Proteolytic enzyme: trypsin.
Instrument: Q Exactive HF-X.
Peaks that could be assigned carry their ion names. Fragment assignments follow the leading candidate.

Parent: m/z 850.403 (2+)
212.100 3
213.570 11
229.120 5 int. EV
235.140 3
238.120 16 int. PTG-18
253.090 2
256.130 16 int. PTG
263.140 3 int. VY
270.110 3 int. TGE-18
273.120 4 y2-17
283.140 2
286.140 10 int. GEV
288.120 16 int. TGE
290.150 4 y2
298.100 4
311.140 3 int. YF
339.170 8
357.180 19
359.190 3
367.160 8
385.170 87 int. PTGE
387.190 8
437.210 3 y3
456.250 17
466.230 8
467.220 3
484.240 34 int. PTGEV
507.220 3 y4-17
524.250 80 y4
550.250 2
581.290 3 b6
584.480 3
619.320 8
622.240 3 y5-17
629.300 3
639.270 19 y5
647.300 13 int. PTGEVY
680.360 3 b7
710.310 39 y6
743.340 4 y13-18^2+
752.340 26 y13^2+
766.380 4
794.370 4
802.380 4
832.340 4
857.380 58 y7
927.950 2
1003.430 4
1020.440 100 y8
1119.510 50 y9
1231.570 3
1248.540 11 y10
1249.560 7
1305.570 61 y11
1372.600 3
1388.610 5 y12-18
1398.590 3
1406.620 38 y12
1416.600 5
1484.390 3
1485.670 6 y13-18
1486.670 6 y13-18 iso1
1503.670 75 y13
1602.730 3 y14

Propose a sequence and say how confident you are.
1. PVPTGEVYFADSFDR - 0.99

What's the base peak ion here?
mz=1020.440; ion=y8; description=the last 8 residues (YFADSFDR), charge 1+

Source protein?
Calnexin (Canx, P35565), residues 64 to 78.

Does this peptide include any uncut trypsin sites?
No missed sites.